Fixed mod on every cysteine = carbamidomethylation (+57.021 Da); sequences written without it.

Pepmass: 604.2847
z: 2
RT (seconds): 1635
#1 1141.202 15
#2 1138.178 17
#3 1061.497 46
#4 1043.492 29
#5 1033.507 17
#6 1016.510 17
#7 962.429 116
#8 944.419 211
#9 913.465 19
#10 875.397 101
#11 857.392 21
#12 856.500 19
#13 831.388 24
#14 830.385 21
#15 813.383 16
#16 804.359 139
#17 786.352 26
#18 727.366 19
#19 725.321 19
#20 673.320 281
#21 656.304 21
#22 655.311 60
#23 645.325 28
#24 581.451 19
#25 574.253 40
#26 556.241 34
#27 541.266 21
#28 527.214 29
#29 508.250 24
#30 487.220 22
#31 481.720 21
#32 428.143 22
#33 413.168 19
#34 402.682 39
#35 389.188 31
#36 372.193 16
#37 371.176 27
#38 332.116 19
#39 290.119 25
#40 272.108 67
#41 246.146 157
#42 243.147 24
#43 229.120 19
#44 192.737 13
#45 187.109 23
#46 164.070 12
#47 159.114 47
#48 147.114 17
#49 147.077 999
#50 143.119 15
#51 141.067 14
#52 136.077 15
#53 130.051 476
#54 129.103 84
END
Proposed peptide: KNEDSVMASVQ (0.99)
Modified residues: none
Precursor mass error: -0.2 ppm
From protein: 26S proteasome non-ATPase regulatory subunit 2 (LOC113499000, A0A7E5W4C9)
Protein positions: 918-928
Protein's organism: Trichoplusia ni
Order taken from the database: K1-N2
Identified fragments: 130.051 [y1-NH3] | 147.077 [y1] | 159.114 [internal-SV-CO] | 187.109 [internal-SV] | 229.120 [y2-NH3] | 243.147 [b2] | 246.146 [y2] | 272.108 [internal-MAS-H2O] | 290.119 [internal-MAS] | 372.193 [b3] | 389.188 [internal-SVMA] | 402.682 [b7^2] | 481.720 [b9^2] | 487.220 [b4] | 556.241 [b5-H2O] | 574.253 [b5] | 645.325 [a6] | 655.311 [b6-H2O] | 656.304 [b6-NH3] | 673.320 [b6] | 786.352 [b7-H2O] | 804.359 [b7] | 857.392 [b8-H2O] | 875.397 [b8] | 944.419 [b9-H2O] | 962.429 [b9] | 1033.507 [a10] | 1043.492 [b10-H2O] | 1061.497 [b10]

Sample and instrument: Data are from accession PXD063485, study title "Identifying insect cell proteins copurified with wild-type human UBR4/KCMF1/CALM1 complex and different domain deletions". In terms of species, the sample is from Trichoplusia ni. The sample: strain: High Five cells; material: purified recombinant human UBR4/KCMF1/CALM1 complex with copurified insect proteins; extract: HisTrap affinity and size-exclusion purification. The digest was prepared with trypsin. MS/MS on Orbitrap Exploris 480, fragmentation by HCD.